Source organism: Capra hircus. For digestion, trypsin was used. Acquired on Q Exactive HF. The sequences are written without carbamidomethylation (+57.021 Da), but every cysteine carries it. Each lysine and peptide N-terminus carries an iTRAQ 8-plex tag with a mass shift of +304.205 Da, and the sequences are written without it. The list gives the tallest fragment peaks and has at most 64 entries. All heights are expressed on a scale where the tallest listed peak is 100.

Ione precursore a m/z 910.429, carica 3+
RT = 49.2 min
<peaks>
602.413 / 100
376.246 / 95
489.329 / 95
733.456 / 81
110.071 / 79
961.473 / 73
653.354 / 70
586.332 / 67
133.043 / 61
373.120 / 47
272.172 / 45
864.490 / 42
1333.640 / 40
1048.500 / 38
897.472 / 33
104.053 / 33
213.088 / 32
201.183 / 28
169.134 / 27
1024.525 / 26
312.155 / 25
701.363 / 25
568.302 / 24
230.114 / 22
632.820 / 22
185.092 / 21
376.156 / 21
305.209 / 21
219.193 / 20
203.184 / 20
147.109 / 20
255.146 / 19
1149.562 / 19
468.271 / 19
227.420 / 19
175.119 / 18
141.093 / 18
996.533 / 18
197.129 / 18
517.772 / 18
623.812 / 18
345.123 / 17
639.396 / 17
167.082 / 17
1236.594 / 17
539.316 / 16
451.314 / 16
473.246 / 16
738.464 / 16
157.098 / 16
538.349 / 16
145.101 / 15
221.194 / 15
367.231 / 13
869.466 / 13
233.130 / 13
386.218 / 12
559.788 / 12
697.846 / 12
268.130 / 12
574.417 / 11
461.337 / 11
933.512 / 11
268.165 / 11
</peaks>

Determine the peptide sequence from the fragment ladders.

The precursor ion (m/z 910.429, charge 3+) has a neutral mass of 2728.265 Da.

y ions in order from the C-terminus, measured from water plus a proton (19.018):
y1 175.119: +156.101 = R
y2 272.172: +97.053 = P
y3 386.218: +114.046 = N
y4 473.246: +87.028 = S
y5 586.332: +113.086 = L/I
y6 701.363: +115.031 = D
y8 961.473: +260.110 = possibly L/I + M(+15.99), or P + Y
y9 1048.500: +87.027 = S
y10 1149.562: +101.062 = T
y12 1333.640: +184.078 = possibly P + S
What remains between the final y ion and the whole peptide (MH+)? 1395.63 = an open gap

b series, read from the N-terminus, starting from a proton (1.007):
b1 376.246: +375.239 = A with the terminal +304.21
b2 489.329: +113.083 = L/I
b3 602.413: +113.084 = L/I
b4 733.456: +131.043 = M
b5 864.490: +131.034 = M
b6 1024.525: +160.035 = C(+57.02)
b8 1236.594: +212.069 = possibly D + P

From b 1236.594, y 1333.640 and the neutral mass: 160.05 = C(+57.02)

Together the steps give ALLMMC<212.069>C<184.078>TS<260.110>DLSNPR, with each open stretch written as its mass. Mass does not tell L from I, so L stands for either.

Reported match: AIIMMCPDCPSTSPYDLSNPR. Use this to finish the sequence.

The gap of 212.069 is PD, calculated 212.080.
The gap of 184.078 is PS, calculated 184.085.
The gap of 260.110 is PY, calculated 260.116.
Calculated mass 2728.264 Da; observed 2728.265 Da.

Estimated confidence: 0.99
Identified fragments: 602.41 [b3], 376.25 [b1], 489.33 [b2], 733.46 [b4], 961.47 [y8], 586.33 [y5], 133.04 [immonium C(cam)], 373.12 [int(CPD)], 272.17 [y2], 864.49 [b5], 1333.64 [y12], 1048.50 [y9], 104.05 [immonium M], 213.09 [int(PD)], 1024.53 [b6], 701.36 [y6], 185.09 [int(PS)], 255.15 [y2-NH3], 1149.56 [y10], 175.12 [y1], 996.53 [a6], 345.12 [int(CPS)], 167.08 [int(PS-H2O)], 1236.59 [b8], 473.25 [y4], 157.10 [int(PS-CO)], 386.22 [y3], 574.42 [a3], 461.34 [a2]